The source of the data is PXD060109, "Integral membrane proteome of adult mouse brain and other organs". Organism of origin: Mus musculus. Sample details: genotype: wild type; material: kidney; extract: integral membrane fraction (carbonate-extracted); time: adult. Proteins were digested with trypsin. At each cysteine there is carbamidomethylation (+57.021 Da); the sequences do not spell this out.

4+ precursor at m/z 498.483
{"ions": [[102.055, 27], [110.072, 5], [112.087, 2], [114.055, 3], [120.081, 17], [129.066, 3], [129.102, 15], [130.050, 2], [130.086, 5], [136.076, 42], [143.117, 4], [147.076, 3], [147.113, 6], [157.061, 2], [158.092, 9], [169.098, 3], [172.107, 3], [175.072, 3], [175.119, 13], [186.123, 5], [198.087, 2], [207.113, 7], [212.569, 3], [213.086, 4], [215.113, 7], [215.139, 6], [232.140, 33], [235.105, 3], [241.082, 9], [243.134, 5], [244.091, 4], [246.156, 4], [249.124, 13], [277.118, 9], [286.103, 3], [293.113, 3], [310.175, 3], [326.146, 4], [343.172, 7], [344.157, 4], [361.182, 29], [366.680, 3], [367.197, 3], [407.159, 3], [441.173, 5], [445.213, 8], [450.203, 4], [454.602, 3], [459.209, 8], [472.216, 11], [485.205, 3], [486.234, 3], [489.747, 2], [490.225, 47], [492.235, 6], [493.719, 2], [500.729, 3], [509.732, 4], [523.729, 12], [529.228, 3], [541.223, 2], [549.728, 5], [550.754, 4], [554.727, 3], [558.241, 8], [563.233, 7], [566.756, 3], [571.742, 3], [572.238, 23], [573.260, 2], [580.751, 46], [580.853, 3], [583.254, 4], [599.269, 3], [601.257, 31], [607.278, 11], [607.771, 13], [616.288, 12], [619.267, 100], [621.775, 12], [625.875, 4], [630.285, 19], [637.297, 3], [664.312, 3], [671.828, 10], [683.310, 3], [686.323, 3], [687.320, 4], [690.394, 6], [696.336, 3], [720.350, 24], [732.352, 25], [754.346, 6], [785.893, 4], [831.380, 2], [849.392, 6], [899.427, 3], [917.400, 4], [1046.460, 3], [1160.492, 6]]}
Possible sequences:
1) SSEHKNAYENVLEEEGR | 99%
PTMs: none | Calculated mass: 1989.9028 Da | Backbone bonds with an ion: 13 of 16 | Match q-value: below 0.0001 | Protein match: PDZK1-interacting protein 1 (Pdzk1ip1, Q9CQH0) | Organism: Mus musculus | Order not fixed by the main ion series: E3-H4, K5-N6
Matched peaks: immonium E 102.055; immonium H 110.072; immonium R-NH3 112.087; immonium Y 136.076; a2 147.076; b2-H2O 157.061; y1-NH3 158.092; b2 175.072; y1 175.119; internal AY-CO 207.113; y2-NH3 215.113; internal LE-CO 215.139; y2 232.140; internal AY 235.105; internal LE 243.134; internal EN 244.091; b3-H2O 286.103; internal YE 293.113; y3-H2O 343.172; y3-NH3 344.157; y3 361.182; y6²⁺ 366.680; internal YEN 407.159; b4 441.173; b8-H2O²⁺ 450.203; b8²⁺ 459.209; y4-H2O 472.216; y4 490.225; b9²⁺ 523.729; b10-H2O²⁺ 571.742; b10-NH3²⁺ 572.238; b10²⁺ 580.751; y5-H2O 601.257; y5 619.267; b11-NH3²⁺ 621.775; b11²⁺ 630.285; p³⁺ 664.312; b6 683.310; y6 732.352; b7 754.346; b9 1046.460; b10 1160.492